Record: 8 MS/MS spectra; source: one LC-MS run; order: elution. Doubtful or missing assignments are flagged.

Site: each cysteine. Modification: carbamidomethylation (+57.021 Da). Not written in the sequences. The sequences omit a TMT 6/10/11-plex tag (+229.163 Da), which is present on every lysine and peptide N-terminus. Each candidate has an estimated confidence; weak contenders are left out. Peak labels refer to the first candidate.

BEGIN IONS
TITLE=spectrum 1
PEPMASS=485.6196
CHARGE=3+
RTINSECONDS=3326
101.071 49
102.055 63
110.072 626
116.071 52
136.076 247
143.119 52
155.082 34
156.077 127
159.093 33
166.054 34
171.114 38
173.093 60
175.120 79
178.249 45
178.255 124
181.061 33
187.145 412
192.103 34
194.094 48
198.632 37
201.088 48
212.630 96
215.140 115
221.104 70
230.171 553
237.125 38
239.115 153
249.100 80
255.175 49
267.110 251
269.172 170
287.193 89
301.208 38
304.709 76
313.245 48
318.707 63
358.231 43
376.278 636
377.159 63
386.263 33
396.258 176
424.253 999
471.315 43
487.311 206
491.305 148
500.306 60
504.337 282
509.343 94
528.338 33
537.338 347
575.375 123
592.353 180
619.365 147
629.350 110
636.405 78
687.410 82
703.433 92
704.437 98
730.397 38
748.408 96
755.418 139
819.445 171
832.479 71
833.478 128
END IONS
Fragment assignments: immonium Q at 101.07 | immonium E at 102.06 | immonium H at 110.07 | internal-VA-CO at 143.12 | internal-VA at 171.11 | internal-AE-CO at 173.09 | internal-AE at 201.09 | b2^2 at 212.63 | tag ion at 230.17 | b3^2 at 269.17 | b1 at 287.19 | b4^2 at 318.71 | y1 at 376.28 | a2 at 396.26 | b2 at 424.25 | y2-NH3 at 487.31 | y2 at 504.34 | a3 at 509.34 | b3 at 537.34 | y3 at 619.37 | b4 at 636.41 | y4-H2O at 730.40 | y4 at 748.41 | y5 at 819.45
Suggested sequence: GHLVAEDQK (confidence 99%)
Mods: only the fixed ones | Matched intensity: 58% | Cleavages seen: 8 of 8 | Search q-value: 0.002

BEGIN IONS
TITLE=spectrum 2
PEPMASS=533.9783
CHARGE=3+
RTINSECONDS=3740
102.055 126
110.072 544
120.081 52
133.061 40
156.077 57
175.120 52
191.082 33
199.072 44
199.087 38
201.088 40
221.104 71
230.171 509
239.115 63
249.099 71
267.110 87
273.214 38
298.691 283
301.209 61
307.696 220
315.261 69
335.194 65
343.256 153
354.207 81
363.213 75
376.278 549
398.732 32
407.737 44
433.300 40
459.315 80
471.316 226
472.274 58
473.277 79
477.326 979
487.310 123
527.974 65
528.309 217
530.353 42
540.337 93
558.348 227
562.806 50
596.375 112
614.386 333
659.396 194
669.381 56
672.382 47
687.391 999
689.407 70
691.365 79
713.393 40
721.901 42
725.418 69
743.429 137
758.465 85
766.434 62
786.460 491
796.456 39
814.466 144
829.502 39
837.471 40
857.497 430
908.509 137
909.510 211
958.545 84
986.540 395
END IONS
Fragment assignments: immonium E at 102.06 | immonium H at 110.07 | internal-AE at 201.09 | internal-HT-H2O at 221.10 | tag ion at 230.17 | internal-HT at 239.12 | internal-EH-H2O at 249.10 | internal-EH at 267.11 | y3-H2O^2 at 298.69 | y3^2 at 307.70 | a1 at 315.26 | b1 at 343.26 | y4-H2O^2 at 363.21 | y1 at 376.28 | y5-H2O^2 at 398.73 | y5^2 at 407.74 | y2-H2O at 459.32 | b2 at 471.32 | y2 at 477.33 | precursor-H2O^3 at 527.97 | a3 at 530.35 | b3-H2O at 540.34 | b3 at 558.35 | y3-H2O at 596.38 | y3 at 614.39 | a4 at 659.40 | b4-H2O at 669.38 | b4 at 687.39 | y4-H2O at 725.42 | y4 at 743.43 | a5 at 758.47 | b5 at 786.46 | y5-H2O at 796.46 | y5 at 814.47 | a6 at 829.50 | b6 at 857.50 | a7 at 958.55 | b7 at 986.54
Suggested sequence: IQSEVAEHTK (confidence 99%)
Mods: only the fixed ones | Matched intensity: 82% | Cleavages seen: 9 of 9 | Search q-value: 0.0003

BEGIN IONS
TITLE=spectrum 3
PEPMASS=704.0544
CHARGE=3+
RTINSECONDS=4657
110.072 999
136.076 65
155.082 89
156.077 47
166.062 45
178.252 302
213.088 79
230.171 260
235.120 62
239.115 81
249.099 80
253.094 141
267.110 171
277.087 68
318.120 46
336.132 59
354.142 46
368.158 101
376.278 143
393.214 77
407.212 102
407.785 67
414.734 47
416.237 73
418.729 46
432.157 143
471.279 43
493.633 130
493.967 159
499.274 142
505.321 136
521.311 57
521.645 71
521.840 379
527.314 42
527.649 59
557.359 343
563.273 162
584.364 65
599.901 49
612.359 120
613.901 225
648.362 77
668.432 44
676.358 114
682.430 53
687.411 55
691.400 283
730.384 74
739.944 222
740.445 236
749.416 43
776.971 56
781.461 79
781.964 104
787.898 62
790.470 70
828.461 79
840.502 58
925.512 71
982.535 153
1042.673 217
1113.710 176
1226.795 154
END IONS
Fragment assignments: immonium H at 110.07 | tag ion at 230.17 | internal-HE-CO at 239.12 | internal-HE-H2O at 249.10 | internal-HD at 253.09 | internal-HE at 267.11 | y2-H2O at 277.09 | internal-HDT-H2O at 336.13 | internal-HDT at 354.14 | y3-CH4SO at 368.16 | b3^2 at 407.79 | y3 at 432.16 | b5^2 at 521.84 | b6^2 at 557.36 | b7^2 at 613.90 | b8^2 at 682.43 | b9^2 at 739.94 | b9^2+i at 740.45 | b10-H2O^2 at 781.46 | b10-H2O^2+i at 781.96 | b10^2 at 790.47 | b5 at 1042.67 | b6 at 1113.71 | b7 at 1226.80
Suggested sequence: KLNLDAIHDTVHEM[+15.9949] (confidence 95%)
Mods: oxidation on M14 | Matched intensity: 55% | Cleavages seen: 8 of 13 | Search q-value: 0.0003

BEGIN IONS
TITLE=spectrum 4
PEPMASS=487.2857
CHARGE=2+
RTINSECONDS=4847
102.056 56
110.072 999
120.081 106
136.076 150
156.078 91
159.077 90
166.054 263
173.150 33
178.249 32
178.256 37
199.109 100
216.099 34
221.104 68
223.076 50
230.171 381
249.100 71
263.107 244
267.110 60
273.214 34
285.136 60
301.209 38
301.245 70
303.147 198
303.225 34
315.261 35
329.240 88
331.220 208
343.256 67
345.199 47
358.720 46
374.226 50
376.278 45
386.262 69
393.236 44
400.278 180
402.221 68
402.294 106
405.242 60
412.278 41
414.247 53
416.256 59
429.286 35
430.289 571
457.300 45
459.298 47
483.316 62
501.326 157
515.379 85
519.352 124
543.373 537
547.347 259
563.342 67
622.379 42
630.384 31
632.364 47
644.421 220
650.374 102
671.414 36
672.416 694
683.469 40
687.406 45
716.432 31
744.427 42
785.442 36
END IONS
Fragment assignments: y1-CH4SO at 102.06 | y1 at 166.05 | y2-CH4SO at 199.11 | tag ion at 230.17 | y2 at 263.11 | a1 at 301.25 | b1 at 329.24 | b2 at 400.28 | b3-H2O at 483.32 | b3 at 501.33
Suggested sequence: VATPIPM[+15.9949] (confidence 45%)

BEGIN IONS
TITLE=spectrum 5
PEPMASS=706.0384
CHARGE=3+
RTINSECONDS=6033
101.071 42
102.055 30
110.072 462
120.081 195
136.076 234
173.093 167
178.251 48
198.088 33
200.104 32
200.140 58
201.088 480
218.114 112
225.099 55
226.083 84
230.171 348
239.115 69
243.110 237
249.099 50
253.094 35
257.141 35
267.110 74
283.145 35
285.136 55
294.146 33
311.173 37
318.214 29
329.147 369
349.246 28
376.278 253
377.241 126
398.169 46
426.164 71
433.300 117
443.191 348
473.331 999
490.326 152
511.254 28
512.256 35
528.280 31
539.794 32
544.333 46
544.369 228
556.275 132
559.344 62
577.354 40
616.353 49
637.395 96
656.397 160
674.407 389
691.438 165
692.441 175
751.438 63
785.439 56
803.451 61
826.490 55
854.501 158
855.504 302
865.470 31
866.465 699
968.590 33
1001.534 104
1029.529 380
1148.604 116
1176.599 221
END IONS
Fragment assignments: immonium Q at 101.07 | immonium E at 102.06 | immonium H at 110.07 | immonium F at 120.08 | immonium Y at 136.08 | tag ion at 230.17 | a1 at 349.25 | y1 at 376.28 | b1 at 377.24 | y2 at 433.30 | b2 at 490.33 | y3-NH3 at 544.33 | b3 at 637.40 | y4-H2O at 656.40 | y4 at 674.41 | b4 at 751.44 | y5-H2O at 785.44 | y5 at 803.45 | b5 at 866.47 | a6 at 1001.53 | b6 at 1029.53 | a7 at 1148.60 | b7 at 1176.60
Suggested sequence: FIFNDYFHEP[+15.9949]QGK (confidence 65%)

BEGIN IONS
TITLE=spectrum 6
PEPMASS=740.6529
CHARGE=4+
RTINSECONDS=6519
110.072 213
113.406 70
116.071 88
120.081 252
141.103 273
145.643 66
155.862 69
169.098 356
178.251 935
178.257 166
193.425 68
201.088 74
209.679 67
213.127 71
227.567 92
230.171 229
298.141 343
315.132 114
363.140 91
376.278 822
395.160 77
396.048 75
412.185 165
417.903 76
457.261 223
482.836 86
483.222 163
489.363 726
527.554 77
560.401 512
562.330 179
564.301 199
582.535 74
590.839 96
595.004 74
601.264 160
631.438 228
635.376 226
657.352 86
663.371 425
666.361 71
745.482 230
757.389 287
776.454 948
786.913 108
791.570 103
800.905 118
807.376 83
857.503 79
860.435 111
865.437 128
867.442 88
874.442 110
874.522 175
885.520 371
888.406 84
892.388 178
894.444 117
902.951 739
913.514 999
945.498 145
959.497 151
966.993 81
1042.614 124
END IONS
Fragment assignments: immonium H at 110.07 | immonium F at 120.08 | internal-PA-CO at 141.10 | internal-PA at 169.10 | internal-AE at 201.09 | tag ion at 230.17 | internal-PAE at 298.14 | internal-AEN at 315.13 | y1 at 376.28 | internal-PAEN at 412.19 | b6^2 at 457.26 | internal-PAENA at 483.22 | y2 at 489.36 | y3 at 560.40 | b8^2 at 562.33 | b3 at 564.30 | b9^2 at 590.84 | internal-PIGW[+31.9898]D at 601.26 | y4 at 631.44 | a4 at 635.38 | b4 at 663.37 | y5 at 745.48 | b11^2 at 757.39 | b5 at 776.45 | b12^2 at 800.91 | y6-NH3 at 857.50 | b13-H2O^2 at 865.44 | b13^2 at 874.44 | y6 at 874.52 | a6 at 885.52 | b14-NH3^2 at 894.44 | b14^2 at 902.95 | b6 at 913.51 | b15^2 at 959.50 | y8 at 1042.61
Suggested sequence: GYNVLHPIGW[+31.9898]DSFGLPAENAAIK (confidence 85%)
Mods: dioxidation on W10 | Matched intensity: 75% | Cleavages seen: 17 of 22 | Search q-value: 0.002

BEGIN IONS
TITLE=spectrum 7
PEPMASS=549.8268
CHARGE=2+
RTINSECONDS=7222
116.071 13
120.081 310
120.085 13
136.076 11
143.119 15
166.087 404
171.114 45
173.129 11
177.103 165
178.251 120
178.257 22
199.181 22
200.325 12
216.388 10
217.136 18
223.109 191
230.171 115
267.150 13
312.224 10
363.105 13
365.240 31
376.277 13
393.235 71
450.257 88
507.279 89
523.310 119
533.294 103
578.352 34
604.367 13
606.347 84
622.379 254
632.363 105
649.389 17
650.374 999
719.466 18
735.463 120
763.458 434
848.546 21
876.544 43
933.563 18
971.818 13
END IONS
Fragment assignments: immonium F at 120.08 | immonium Y at 136.08 | internal-LG-CO at 143.12 | y1 at 166.09 | internal-LG at 171.11 | y2 at 223.11 | tag ion at 230.17 | a1 at 365.24 | b1 at 393.24 | b2 at 450.26 | a3 at 523.31 | b3-H2O at 533.29 | a4 at 622.38 | b4-H2O at 632.36 | y6 at 649.39 | b4 at 650.37 | a5 at 735.46 | b5 at 763.46 | a6 at 848.55 | b6 at 876.54 | b7 at 933.56
Suggested sequence: YGTVILGF (confidence 99%)
Mods: only the fixed ones | Matched intensity: 83% | Cleavages seen: 6 of 7 | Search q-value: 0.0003

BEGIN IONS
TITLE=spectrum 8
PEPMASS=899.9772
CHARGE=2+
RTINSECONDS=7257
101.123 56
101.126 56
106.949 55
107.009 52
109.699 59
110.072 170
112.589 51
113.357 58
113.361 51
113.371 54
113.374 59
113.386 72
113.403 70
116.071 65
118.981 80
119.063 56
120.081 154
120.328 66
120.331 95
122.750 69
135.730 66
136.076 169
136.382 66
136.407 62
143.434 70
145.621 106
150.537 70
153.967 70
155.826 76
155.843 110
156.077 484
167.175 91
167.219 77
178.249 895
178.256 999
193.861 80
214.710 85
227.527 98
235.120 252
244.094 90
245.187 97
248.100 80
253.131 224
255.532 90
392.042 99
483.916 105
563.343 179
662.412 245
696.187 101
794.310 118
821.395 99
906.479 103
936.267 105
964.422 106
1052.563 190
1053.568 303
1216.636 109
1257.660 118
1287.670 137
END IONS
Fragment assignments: immonium H at 110.07 | immonium F at 120.08 | immonium Y at 136.08 | y1 at 156.08 | y2-H2O at 235.12 | y2 at 253.13 | b3 at 563.34 | b4 at 662.41 | b7 at 1052.56
Suggested sequence: IGYVFQDYALFPH (confidence 80%)

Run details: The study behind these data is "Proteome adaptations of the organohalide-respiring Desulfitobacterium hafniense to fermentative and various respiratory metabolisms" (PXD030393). Sampled organism(s): Desulfitobacterium hafniense DCB-2. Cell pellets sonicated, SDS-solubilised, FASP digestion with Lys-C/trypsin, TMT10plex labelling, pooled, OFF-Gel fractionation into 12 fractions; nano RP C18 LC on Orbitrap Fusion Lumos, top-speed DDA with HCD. Recorded for this sample: strain: DCB-2; material: cells; extract: OFF-Gel peptide fraction; fraction: 05. The protease here was trypsin. Instrument: Orbitrap Fusion Lumos (fragmentation by HCD).